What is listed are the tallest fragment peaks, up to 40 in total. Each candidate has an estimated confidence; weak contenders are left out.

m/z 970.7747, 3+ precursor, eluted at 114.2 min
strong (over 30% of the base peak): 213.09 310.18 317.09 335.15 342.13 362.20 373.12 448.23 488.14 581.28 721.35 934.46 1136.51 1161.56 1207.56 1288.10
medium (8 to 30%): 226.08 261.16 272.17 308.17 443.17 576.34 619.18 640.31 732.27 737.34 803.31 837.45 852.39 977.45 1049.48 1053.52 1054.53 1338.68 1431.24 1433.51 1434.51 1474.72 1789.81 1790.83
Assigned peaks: 335.15: y2 +C[+57.0215]R, 448.23: y3 +I, 721.35: y5 +C[+57.0215]I, 934.46: y7 +NV, 1049.48: y8 +D, 1136.51: y9 +S, 1207.56: y10 +A, 1789.81: y15, 443.17: b4-H2O, 342.13: int PED, 1790.83: y15 iso1
Hits:
1) NMNTLYPDATPEDLQASDNVC[+57.0215]IIC[+57.0215]R, very likely
PTMs: carbamidomethylation on C21 and carbamidomethylation on C24
Elemental formula: C120H192N34O44S3
Theoretical neutral mass: 2909.2994 Da
Intensity explained: 29%
Backbone bonds with an ion: 8 of 24
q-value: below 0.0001
Precursor neutral mass: 2909.302 Da

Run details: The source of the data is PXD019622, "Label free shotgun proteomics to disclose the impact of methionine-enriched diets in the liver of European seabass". Sample organism: Dicentrarchus labrax. The proteins underwent trypsin digestion. The data come from Q Exactive.